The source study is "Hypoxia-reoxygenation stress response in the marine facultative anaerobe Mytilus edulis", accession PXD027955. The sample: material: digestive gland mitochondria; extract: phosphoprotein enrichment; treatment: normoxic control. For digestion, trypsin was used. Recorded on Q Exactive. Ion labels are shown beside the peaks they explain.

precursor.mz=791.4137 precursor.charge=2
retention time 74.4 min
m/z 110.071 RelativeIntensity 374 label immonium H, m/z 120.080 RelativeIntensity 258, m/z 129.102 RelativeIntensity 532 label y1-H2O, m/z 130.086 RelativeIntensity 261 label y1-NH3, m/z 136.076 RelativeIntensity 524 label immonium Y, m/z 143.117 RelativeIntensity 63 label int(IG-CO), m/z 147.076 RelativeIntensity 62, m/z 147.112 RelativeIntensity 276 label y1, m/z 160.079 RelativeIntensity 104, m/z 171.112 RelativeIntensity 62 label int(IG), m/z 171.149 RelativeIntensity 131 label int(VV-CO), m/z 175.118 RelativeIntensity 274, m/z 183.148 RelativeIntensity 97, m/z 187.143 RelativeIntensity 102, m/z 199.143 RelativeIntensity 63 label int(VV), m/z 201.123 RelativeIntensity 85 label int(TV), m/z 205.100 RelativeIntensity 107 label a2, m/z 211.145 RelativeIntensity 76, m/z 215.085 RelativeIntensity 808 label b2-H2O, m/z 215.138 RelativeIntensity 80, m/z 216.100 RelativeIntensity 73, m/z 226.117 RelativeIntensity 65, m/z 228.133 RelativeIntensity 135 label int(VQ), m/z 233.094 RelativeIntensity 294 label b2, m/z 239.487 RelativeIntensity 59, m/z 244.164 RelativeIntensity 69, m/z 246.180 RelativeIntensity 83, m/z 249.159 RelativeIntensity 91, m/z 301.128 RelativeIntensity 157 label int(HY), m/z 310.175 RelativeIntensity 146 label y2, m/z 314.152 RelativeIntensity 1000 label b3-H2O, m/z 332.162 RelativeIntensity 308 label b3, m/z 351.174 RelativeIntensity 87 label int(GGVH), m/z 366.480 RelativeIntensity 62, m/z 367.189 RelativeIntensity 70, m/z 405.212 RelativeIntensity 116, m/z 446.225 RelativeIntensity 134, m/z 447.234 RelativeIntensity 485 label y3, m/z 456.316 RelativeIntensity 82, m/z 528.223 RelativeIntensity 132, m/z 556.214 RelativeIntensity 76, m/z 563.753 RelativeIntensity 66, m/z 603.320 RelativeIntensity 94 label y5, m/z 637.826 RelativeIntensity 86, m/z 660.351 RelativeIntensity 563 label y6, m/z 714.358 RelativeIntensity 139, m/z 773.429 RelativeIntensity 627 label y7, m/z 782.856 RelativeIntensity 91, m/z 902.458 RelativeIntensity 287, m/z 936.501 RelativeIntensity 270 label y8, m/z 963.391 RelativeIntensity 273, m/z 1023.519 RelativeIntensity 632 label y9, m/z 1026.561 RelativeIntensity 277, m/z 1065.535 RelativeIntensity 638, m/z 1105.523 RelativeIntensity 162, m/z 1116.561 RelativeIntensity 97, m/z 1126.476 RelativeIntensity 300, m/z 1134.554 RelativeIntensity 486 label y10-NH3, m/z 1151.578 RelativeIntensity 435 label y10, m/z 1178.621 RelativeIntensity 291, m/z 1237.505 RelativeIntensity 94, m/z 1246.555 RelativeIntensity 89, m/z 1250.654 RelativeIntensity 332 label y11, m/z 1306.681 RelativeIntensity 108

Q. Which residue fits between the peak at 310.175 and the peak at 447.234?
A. Observed 137.059, residue mass 137.059, matched to histidine (H).

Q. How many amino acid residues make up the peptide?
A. Length: 14 residues.

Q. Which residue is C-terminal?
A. Residue: lysine (K).

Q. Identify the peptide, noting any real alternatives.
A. MTVVQSYIGGVHYK
Certainty: fairly confident, 90%

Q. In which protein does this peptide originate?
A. Calcium-transporting ATPase (MEDL_42042, A0A8S3TCB2), residues 495 to 508.

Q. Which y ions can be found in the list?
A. y1, y2, y3, y5, y6, y7, y8, y9, y10 and y11.